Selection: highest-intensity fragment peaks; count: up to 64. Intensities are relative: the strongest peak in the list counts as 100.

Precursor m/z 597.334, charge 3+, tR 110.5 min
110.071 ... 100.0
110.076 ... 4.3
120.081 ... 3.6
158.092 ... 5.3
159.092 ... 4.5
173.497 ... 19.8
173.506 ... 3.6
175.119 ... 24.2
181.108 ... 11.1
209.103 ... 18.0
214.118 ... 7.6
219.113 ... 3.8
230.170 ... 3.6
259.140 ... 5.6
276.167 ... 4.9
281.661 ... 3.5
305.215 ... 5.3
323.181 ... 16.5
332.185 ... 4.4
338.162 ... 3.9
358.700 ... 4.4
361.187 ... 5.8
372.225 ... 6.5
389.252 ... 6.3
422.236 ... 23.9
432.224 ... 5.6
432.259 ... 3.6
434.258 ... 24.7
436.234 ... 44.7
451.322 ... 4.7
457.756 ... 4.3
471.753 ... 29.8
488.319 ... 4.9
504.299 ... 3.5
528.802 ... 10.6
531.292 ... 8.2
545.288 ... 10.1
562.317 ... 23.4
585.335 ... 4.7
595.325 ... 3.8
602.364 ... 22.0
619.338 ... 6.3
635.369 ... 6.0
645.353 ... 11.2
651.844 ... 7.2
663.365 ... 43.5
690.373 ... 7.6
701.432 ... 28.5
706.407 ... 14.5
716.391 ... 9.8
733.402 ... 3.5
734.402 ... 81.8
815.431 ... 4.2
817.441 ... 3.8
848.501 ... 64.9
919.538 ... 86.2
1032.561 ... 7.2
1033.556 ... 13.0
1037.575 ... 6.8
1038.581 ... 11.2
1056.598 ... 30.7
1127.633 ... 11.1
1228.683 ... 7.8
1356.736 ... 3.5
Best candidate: (tmtpro)-EQTAHAFVNVLTR (very strong)
PTMs: a TMTpro tag on the N-terminus; Molecular formula: C73[13C]7H129N21[15N]2O23; Explained intensity: 82%; Cleavages seen: 12 of 12; Protein match: Fatty acid synthase (Fasn, P19096); Position in protein: 1519-1531; Neutral mass: 1788.980 Da
Marked peaks:
110.071 ... 100.0 "immonium H"
110.076 ... 4.3 "?"
120.081 ... 3.6 "immonium F"
158.092 ... 5.3 "y1-NH3"
159.092 ... 4.5 "?"
173.497 ... 19.8 "?"
173.506 ... 3.6 "?"
175.119 ... 24.2 "y1"
181.108 ... 11.1 "int(AH-CO)"
209.103 ... 18.0 "int(AH)"
214.118 ... 7.6 "int(VN)"
219.113 ... 3.8 "int(AF)"
230.170 ... 3.6 "?"
259.140 ... 5.6 "y2-NH3"
276.167 ... 4.9 "y2"
281.661 ... 3.5 "?"
305.215 ... 5.3 "cleaved tag"
323.181 ... 16.5 "?"
332.185 ... 4.4 "?"
338.162 ... 3.9 "?"
358.700 ... 4.4 "?"
361.187 ... 5.8 "int(FVN)"
372.225 ... 6.5 "y3-NH3"
389.252 ... 6.3 "y3"
422.236 ... 23.9 "?"
432.224 ... 5.6 "int(AFVN)"
432.259 ... 3.6 "?"
434.258 ... 24.7 "b1"
436.234 ... 44.7 "b5²⁺"
451.322 ... 4.7 "?"
457.756 ... 4.3 "?"
471.753 ... 29.8 "b6²⁺"
488.319 ... 4.9 "y4"
504.299 ... 3.5 "?"
528.802 ... 10.6 "y9²⁺"
531.292 ... 8.2 "?"
545.288 ... 10.1 "b7²⁺"
562.317 ... 23.4 "b2"
585.335 ... 4.7 "y5-NH3"
595.325 ... 3.8 "?"
602.364 ... 22.0 "y5"
619.338 ... 6.3 "?"
635.369 ... 6.0 "a3"
645.353 ... 11.2 "b3-H2O"
651.844 ... 7.2 "b9²⁺"
663.365 ... 43.5 "b3"
690.373 ... 7.6 "?"
701.432 ... 28.5 "y6"
706.407 ... 14.5 "a4"
716.391 ... 9.8 "b4-H2O"
733.402 ... 3.5 "?"
734.402 ... 81.8 "b4"
815.431 ... 4.2 "?"
817.441 ... 3.8 "?"
848.501 ... 64.9 "y7"
919.538 ... 86.2 "y8"
1032.561 ... 7.2 "?"
1033.556 ... 13.0 "?"
1037.575 ... 6.8 "?"
1038.581 ... 11.2 "y9-H2O"
1056.598 ... 30.7 "y9"
1127.633 ... 11.1 "y10"
1228.683 ... 7.8 "y11"
1356.736 ... 3.5 "y12"

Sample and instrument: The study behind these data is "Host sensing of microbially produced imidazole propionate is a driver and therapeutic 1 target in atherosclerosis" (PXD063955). Species: Mus musculus. The sample was digested using trypsin. Fragment spectra were generated by HCD and measured on Orbitrap Fusion.